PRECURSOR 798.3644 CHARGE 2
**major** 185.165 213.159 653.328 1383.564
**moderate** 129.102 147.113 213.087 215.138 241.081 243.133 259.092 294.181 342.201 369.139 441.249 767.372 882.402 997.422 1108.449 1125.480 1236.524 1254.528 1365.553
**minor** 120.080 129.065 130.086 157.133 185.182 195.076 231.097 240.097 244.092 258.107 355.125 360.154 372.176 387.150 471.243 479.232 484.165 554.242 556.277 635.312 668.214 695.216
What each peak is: y1 147.113, y2 294.181, y3 441.249, y4 556.277, y5 653.328, y6 767.372, y7 882.402, y8 997.422, y9 1125.480, y10 1254.528, y11 1383.564, b2 213.159, b3 342.201, b4 471.243, y1-H2O 129.102, y1-NH3 130.086, y5-H2O 635.312, y9-NH3 1108.449, y9-H2O++ 554.242, y10-H2O 1236.524, y11-H2O 1365.553, a2 185.165, int PD 213.087, int IE-CO 215.138, int EE-CO 231.097, int EQ-H2O 240.097, int EE-H2O 241.081, int IE 243.133, int QD 244.092, int EQ 258.107, int EE 259.092, int PDF 360.154, int EEQ-H2O 369.139, int IEE 372.176, int EEQ 387.150, immonium F 120.080
Leading candidate: VIEEQDDNPDFFK
Confidence: confident, 99%
Monoisotopic mass: 1594.7151 Da; Precursor error: -0.5 ppm; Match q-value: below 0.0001; From protein: HP domain-containing protein (TRIADDRAFT_54421, B3RRZ6); Measured neutral mass: 1594.714 Da; Order not shown by the fragments: V1-I2

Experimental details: The origin of the sample is Trichoplax sp. H2. Conditions of this sample: material: whole animals. The peptides result from digestion with trypsin. These are HCD spectra acquired on Q Exactive.